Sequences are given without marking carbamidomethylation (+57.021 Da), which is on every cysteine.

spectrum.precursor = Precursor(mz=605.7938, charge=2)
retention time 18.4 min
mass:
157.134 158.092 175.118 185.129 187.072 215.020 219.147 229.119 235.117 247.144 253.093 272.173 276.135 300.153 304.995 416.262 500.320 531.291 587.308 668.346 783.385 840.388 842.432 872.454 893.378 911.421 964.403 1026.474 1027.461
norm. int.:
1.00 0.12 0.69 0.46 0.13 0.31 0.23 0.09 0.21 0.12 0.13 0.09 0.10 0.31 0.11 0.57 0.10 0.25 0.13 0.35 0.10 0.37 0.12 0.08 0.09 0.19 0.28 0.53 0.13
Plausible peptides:
  ALDAGDHDGALR - 0.99
Molecular formula: C49H79N17O19
Monoisotopic mass: 1209.5738 Da
Mass error: -0.6 ppm
Bond coverage: 8 of 11
Protein: Cysteine--tRNA ligase (cysS, P9WFW1)
Position in protein: 370-381
Species: Mycobacterium tuberculosis
Precursor neutral mass: 1209.573 Da
Residues whose order the peaks leave open: A1-L2, G9-L11
Identified fragments:
157.13  a(2)
158.09  y(1)-NH3
175.12  y(1)
185.13  b(2)
187.07  internal DA
229.12  internal LD
253.09  internal DH
300.15  b(3)
416.26  y(4)
531.29  y(5)
668.35  y(6)
783.39  y(7)
840.39  y(8)
911.42  y(9)
1026.47  y(10)

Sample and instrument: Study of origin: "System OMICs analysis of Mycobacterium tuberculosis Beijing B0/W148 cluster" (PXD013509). Organism: Mycobacterium tuberculosis. Recorded for this sample: material: cells; medium: Middlebrook 7H9 with OADC; extract: whole-cell lysate, in-gel trypsin digest. The digestion used trypsin. The mass spectrometer was Q Exactive.